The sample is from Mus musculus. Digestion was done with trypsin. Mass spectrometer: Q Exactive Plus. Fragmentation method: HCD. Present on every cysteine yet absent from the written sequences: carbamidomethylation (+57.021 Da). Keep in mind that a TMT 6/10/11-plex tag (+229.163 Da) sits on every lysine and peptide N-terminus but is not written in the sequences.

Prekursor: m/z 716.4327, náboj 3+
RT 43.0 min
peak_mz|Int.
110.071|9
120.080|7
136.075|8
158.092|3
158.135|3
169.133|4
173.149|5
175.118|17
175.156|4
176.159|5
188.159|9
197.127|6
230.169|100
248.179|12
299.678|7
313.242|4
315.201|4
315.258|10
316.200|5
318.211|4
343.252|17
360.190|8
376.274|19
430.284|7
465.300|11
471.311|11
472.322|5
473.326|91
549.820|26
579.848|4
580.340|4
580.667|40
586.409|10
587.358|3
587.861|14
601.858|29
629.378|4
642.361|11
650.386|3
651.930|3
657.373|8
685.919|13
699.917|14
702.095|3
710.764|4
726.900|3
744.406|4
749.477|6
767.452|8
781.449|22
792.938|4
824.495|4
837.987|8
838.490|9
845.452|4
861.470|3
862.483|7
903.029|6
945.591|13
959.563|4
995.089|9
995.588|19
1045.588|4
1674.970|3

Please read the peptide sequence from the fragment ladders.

Precursor m/z = 716.4327, charge = 3+, neutral mass = 2146.276 Da.

The y ions, taken from the C-terminus, build up from water plus a proton (19.018):
y1 376.274: +357.256 = K(+229.16)
y2 473.326: +97.052 = P
y3 586.409: +113.083 = L/I
y4 749.477: +163.068 = Y
y6 945.591: +196.114 = a gap consistent with P + V
Interval from the last y ion to the full peptide (MH+): 1201.69 = a stretch that the mass alone does not identify

b ions, from the N-terminus, starting at a proton (1.007):
b1 343.252: +342.245 = L/I with the terminal +229.16
b2 471.311: +128.059 = Q
b? 657.373: +186.062 = a gap consistent with W, or A + D, or E + G
b? 744.406: +87.033 = S
b? 845.452: +101.046 = T
b? 1674.970: +829.518 = a stretch that the mass alone does not identify
Remaining mass between the last b ion and MH+ - H2O: 454.30 = a gap consistent with K(+229.16) + P

Between the cleavages of b 845.452 and y 945.591, by the precursor mass: 357.25 = K(+229.16)

Combined: LQ<186.062>STK<196.114>YLPK. These steps give only the mass of each gap. Any L could be I.

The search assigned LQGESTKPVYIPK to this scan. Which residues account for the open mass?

186.062 Da is GE, whose residues add up to 186.064.
196.114 Da is PV, whose residues add up to 196.121.
Its calculated mass is 2146.297 Da, and the precursor gives 2146.276.

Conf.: 0.90
Explained peaks:
ion	m/z
imm. Y	136.075
internal PV-CO	169.133
internal PV	197.127
cleaved tag	230.169
a1	315.258
b1	343.252
internal PVY	360.190
y1	376.274
b2	471.311
y2	473.326
y3	586.409
b7^2	601.858
a4	629.378
b8^2	650.386
y7^2	651.930
b4	657.373
b9^2	699.917
prec-NH3^3	710.764
b5	744.406
y4	749.477
b10^2	781.449
b11^2	837.987
b11^2 iso1	838.490
b6	845.452
y12^2	903.029
y6	945.591
b11	1674.970